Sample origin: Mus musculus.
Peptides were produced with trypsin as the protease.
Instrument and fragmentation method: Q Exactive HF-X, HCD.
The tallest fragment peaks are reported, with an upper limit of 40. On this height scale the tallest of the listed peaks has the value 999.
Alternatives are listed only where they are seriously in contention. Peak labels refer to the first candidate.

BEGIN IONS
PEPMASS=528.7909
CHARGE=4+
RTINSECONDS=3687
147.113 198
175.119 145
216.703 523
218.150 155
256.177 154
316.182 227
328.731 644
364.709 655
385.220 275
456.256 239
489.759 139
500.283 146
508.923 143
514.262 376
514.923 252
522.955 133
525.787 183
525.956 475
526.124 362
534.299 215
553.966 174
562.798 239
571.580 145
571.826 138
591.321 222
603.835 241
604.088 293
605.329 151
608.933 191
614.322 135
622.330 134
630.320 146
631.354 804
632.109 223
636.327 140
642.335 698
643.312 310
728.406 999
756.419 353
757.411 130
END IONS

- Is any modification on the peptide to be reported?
  None.

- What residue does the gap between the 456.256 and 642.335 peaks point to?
  The residue matching the gap of 186.079 is tryptophan (W), residue mass 186.079.

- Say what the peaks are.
  175.119: y1+ +R, 534.299: y4+ +YVP, 631.354: y5+ +P, 316.182: y5++, 728.406: y6+ +P, 364.709: y6++, 256.177: b2+ +VR, 456.256: b4+ +AE, 642.335: b5+ +W, 562.798: b9++, 636.327: b10++ +F, 614.322: b15+++, 489.759: b8-H2O++, 630.320: internal PKEQF

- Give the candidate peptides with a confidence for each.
  VRAEWPKEQFIPPYVPR (confidence 99%)

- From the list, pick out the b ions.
  b2, b4, b5, b9, b10 and b15.

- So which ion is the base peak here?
  The peak at m/z 728.406 comes from y6+, that is, the last 6 residues (PPYVPR), charge 1+.

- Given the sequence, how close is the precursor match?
  Calculation gives m/z 528.7902, hence an error of +1.4 ppm.

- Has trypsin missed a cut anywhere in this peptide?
  2 missed, following R2 and K7.